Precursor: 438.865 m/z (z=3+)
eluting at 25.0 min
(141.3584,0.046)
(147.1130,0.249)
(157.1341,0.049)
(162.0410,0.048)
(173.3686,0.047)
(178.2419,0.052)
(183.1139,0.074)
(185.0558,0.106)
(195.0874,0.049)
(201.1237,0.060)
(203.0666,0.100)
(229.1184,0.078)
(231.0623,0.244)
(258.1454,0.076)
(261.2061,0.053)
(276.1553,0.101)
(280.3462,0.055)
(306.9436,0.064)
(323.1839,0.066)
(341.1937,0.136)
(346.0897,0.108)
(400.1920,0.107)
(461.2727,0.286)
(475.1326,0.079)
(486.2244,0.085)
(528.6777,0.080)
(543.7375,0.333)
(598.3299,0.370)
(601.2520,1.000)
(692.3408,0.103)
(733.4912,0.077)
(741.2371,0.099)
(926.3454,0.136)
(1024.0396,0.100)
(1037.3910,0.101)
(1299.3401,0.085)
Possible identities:
* IDDDEEHGKEK [confident]
Modifications: none
Backbone bonds with an ion: 7 of 10
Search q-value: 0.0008
Ions assigned: 147.1130 y1, 195.0874 int. HG, 201.1237 a2, 203.0666 int. DD-28, 229.1184 b2, 231.0623 int. DD, 258.1454 y2-18, 276.1553 y2, 323.1839 int. HGK, 346.0897 int. DDD, 461.2727 y4, 475.1326 int. DDDE, 486.2244 y8^2, 543.7375 y9^2, 598.3299 y5, 601.2520 y10^2

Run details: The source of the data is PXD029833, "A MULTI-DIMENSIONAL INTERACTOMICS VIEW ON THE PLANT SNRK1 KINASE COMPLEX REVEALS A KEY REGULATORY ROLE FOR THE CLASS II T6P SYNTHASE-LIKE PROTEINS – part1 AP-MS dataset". The sample originates from Arabidopsis thaliana. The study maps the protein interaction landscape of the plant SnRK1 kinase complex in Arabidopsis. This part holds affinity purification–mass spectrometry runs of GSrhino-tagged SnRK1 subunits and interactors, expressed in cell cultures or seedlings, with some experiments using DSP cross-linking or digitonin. Peptides were generated by digestion with trypsin.